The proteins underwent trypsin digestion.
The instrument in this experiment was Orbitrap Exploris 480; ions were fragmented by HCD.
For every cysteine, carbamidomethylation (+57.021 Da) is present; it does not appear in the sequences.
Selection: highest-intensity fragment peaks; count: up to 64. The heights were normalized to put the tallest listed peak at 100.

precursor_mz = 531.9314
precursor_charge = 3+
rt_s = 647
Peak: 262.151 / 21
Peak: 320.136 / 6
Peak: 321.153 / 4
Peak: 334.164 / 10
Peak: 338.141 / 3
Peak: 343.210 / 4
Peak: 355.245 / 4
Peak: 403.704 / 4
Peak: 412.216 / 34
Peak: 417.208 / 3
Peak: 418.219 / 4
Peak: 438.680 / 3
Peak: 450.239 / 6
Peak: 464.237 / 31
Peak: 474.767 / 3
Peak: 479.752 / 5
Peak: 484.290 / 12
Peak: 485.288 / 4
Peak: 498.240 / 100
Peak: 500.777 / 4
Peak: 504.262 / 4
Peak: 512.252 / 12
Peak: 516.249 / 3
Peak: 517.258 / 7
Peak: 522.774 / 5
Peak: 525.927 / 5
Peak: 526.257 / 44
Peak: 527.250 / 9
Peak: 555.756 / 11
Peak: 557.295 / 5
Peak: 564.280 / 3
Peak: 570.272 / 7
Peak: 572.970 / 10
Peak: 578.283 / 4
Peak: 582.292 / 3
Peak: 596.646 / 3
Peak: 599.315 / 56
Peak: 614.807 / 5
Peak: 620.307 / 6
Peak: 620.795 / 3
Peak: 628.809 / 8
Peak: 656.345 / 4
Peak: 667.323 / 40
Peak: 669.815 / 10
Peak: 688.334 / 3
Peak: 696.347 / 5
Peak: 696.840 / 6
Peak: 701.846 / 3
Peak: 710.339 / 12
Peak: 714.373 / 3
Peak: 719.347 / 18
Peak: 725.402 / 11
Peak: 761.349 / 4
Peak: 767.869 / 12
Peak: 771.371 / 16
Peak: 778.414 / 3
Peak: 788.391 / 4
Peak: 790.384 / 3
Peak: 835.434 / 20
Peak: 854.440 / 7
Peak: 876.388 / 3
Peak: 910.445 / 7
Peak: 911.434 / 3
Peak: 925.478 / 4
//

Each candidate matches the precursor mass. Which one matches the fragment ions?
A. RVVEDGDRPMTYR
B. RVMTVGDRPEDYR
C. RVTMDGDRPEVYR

Option A, RVVEDGDRPMTYR. A count of matched b and y ions gives 17 for A, 4 for B and 4 for C.

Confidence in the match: 99%
Peak annotations: y8^2 at 498.240, b5 at 599.315, precursor-NH3^3 at 526.257, y5 at 667.323, y6^2 at 412.216, b8^2 at 464.237, y12^2 at 719.347, b7 at 771.371, b4 at 484.290, b12^2 at 710.339, y9^2 at 555.756, y11^2 at 669.815, y5^2 at 334.164, b11^2 at 628.809, y4 at 570.272, b8-NH3 at 910.445, precursor-H2O^3 at 525.927, b6 at 656.345, y6-NH3^2 at 403.704, b3 at 355.245, y2-NH3 at 321.153, b10^2 at 578.283, b5-NH3 at 582.292